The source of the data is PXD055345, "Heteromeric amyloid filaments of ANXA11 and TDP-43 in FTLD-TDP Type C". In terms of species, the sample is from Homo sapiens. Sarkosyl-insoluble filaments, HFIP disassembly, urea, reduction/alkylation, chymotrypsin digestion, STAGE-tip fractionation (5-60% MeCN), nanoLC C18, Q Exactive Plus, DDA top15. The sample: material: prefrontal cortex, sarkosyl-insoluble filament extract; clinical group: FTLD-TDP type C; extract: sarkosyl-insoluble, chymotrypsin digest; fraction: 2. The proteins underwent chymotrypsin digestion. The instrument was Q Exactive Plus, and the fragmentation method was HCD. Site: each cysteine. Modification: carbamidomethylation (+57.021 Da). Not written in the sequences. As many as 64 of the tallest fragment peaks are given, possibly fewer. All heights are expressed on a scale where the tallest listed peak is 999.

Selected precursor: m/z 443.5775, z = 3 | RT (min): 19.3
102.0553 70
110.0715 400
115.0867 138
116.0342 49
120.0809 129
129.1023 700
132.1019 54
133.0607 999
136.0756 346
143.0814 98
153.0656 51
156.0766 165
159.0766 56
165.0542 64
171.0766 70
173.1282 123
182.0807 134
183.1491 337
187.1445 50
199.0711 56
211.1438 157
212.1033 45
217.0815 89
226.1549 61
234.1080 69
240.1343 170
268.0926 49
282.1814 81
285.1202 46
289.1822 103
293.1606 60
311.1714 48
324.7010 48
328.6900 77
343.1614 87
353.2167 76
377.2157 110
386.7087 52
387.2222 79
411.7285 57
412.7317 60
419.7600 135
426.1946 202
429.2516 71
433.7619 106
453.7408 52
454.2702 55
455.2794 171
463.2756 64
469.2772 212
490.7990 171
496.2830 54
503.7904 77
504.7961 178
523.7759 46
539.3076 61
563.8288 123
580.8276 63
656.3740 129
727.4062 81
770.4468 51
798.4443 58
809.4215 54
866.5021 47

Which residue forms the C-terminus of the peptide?
N, asparagine.

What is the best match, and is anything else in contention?
IREKEPIAASTN
Probability: 99%

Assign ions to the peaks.
102.0553 is Imm-E, 116.0342 is y1-NH3, 133.0607 is y1, 217.0815 is y2-NH3, 234.1080 is y2, 282.1814 is int(PIA), 328.6900 is b5++, 353.2167 is int(PIAA), 377.2157 is b6++, 433.7619 is b7++, 469.2772 is b8++, 496.2830 is b9-NH3++, 504.7961 is b9++, 539.3076 is b10-H2O++, 656.3740 is b5, 866.5021 is b7